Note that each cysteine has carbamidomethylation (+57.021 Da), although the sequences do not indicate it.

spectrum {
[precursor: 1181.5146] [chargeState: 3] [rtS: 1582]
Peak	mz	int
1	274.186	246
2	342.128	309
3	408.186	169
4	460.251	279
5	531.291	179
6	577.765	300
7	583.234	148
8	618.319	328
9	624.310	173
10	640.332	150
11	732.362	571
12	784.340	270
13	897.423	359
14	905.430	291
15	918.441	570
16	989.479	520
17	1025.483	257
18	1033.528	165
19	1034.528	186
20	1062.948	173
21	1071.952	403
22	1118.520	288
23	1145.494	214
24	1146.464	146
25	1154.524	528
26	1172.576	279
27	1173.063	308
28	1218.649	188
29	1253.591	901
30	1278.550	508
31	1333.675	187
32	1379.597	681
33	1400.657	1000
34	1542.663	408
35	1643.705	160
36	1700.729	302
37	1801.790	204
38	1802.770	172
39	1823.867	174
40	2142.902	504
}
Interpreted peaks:
y2 +VR	274.186
y4 +GE	460.251
y5 +A	531.291
y6 +S	618.319
y7 +N	732.362
y8 +W	918.441
y9 +A	989.479
y10 +E	1118.520
y11 +C	1278.550
y12 +T	1379.597
y13 +Y	1542.663
y14 +T	1643.705
y15 +G	1700.729
y16 +T	1801.790
y19 +PED	2142.902
y19²⁺	1071.952
y20²⁺ +F	1145.494
b6	624.310
b7 +C	784.340
b8 +I	897.423
b9 +Q	1025.483
b10 +E	1154.524
b10²⁺	577.765
b11 +V	1253.591
b12 +F	1400.657
y19-H2O²⁺	1062.948
internal PED	342.128
Best match: GTQHSLCIQEVFPEDTGTYTCEAWNSAGEVR (confidence 90%)
Modifications: only the fixed ones | Calculated mass: 3541.5514 Da | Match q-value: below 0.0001 | Protein match: Myosin light chain kinase, smooth muscle (MYLK, Q15746) | Protein positions: 675-705 | Measured neutral mass: 3541.522 Da | Order not fixed by the main ion series: G1-L6, P13-D15, G28-E29, V30-R31

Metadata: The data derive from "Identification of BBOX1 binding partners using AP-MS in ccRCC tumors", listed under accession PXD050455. Origin (species): Homo sapiens. The proteins underwent trypsin digestion. Acquired on Q Exactive HF with HCD.